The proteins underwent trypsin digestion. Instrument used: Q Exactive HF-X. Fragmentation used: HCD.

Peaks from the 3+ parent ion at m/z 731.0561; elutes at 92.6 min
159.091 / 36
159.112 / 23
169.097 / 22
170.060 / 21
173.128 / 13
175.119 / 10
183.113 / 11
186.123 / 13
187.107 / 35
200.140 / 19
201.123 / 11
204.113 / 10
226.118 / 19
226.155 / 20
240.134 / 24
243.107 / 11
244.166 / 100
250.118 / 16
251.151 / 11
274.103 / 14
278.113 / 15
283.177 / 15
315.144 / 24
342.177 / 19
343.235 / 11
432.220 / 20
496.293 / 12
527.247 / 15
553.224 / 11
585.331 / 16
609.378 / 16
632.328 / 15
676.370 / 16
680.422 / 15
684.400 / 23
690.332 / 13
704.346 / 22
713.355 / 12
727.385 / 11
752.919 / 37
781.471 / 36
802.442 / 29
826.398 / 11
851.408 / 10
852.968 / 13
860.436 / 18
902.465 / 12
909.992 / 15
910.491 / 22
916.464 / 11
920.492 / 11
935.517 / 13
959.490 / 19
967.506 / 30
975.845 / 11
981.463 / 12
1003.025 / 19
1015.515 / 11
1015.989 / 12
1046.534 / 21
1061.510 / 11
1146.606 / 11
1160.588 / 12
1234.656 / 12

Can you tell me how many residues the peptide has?
Its length is 20 residues.

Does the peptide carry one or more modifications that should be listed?
Yes, record oxidation on M12.

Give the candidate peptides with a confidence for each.
VSADNTVGRFLM[+15.9949]SLVNQVPK, 0.99

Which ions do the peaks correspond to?
244.166 -> y2+, 752.919 -> y13++, 187.107 -> b2+, 967.506 -> y17++, 802.442 -> y14++, 240.134 -> b3-H2O+, 684.400 -> y6+, 159.112 -> a2+, 169.097 -> b2-H2O+, 910.491 -> y16++ 13C, 1046.534 -> y19++, 226.155 -> y2-H2O+, 1003.025 -> y18++, 342.177 -> internal VNQ, 585.331 -> y5+, 909.992 -> y16++, 274.103 -> internal SAD, 852.968 -> y15++, 1160.588 -> b11+, 343.235 -> y3+, 916.464 -> b17-NH3++

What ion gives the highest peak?
The signal at m/z 244.166 corresponds to y2+, namely the last 2 residues (PK), charge 1+.

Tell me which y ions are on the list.
y2, y3, y5, y6, y13, y14, y15, y16, y17, y18 and y19.

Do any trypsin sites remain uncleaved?
1 missed: after R9.